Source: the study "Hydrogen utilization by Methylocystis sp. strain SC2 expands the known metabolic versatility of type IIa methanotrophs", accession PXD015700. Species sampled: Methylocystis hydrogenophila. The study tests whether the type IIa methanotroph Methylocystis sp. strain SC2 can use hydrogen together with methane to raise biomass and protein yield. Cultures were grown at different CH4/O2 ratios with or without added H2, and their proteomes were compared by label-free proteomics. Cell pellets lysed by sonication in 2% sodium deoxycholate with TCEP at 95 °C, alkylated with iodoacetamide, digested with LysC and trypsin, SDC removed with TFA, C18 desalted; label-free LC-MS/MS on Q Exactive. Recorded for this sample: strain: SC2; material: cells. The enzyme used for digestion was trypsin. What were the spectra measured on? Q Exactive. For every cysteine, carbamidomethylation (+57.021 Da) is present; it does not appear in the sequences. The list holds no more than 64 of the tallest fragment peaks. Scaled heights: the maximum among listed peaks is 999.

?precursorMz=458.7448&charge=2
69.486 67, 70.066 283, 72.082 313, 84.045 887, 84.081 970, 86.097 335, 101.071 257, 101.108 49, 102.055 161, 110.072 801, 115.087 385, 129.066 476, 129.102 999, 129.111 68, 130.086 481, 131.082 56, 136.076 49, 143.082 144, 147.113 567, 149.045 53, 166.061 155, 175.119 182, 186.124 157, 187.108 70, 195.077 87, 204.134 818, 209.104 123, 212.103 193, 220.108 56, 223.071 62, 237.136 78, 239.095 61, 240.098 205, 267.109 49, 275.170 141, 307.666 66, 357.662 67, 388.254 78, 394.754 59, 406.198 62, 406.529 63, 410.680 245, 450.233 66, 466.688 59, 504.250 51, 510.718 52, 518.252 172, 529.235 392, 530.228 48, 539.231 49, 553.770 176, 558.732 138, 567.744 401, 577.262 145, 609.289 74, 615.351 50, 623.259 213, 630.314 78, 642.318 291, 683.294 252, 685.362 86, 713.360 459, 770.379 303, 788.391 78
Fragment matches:
147.113 → y1 +K
204.134 → y2 +G
275.170 → y3 +A
388.254 → y4 +L
129.066 → b2 +AG
529.235 → b5 +RED
642.318 → b6 +L
713.360 → b7 +A
770.379 → b8 +G
129.102 → y1-H2O
130.086 → y1-NH3
186.124 → y2-H2O
187.108 → y2-NH3
101.071 → a2
685.362 → a7
450.233 → parent-NH3^2+
84.045 → immonium E-H2O
84.081 → immonium K-NH3
86.097 → immonium L/I
101.108 → immonium K
102.055 → immonium E
Peptide: AGREDLAGK - 0.99
Modifications: none | Theoretical neutral mass: 915.4774 Da | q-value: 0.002 | Measured neutral mass: 915.475 Da